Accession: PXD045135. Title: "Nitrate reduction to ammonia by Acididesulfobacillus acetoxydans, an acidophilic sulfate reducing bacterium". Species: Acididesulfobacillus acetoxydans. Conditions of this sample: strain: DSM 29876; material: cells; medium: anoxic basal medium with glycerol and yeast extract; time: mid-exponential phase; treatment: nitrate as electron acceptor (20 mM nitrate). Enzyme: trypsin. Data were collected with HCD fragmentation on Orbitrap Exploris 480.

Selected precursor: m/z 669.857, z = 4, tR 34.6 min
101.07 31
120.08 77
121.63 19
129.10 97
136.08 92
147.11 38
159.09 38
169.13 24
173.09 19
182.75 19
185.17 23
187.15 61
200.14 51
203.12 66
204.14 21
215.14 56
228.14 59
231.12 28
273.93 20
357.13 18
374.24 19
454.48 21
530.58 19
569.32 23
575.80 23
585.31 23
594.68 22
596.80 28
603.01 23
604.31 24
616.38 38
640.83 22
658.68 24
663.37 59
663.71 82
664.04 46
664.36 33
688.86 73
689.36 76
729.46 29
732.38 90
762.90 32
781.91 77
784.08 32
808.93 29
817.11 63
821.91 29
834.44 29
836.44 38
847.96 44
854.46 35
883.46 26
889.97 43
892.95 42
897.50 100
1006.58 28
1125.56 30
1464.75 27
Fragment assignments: 147.11 [y1 +K], 204.14 [y2 +G], 374.24 [y4 +IG], 616.38 [y6 +NK], 729.46 [y7 +L], 1006.58 [y9 +NY], 784.08 [y20+++], 817.11 [y21+++ +V], 228.14 [b2 +VQ], 596.80 [b10++], 688.86 [b12++ +LA], 892.95 [b15++ +FFN], 129.10 [y1-H2O], 200.14 [a2], 101.07 [imm(Q)], 120.08 [imm(F)], 136.08 [imm(Y)], 689.36 [b12++ isotope]
ID: VQVQEERDHALAFFNYLNKIGGK
Match confidence: strong
Intensity explained: 38%
Bond coverage: 11 of 22
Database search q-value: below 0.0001
Species: Acididesulfobacillus acetoxydans
Order not fixed by the main ion series: V1-Q2, Q4-A10, L11-A12, N18-K19, I20-G21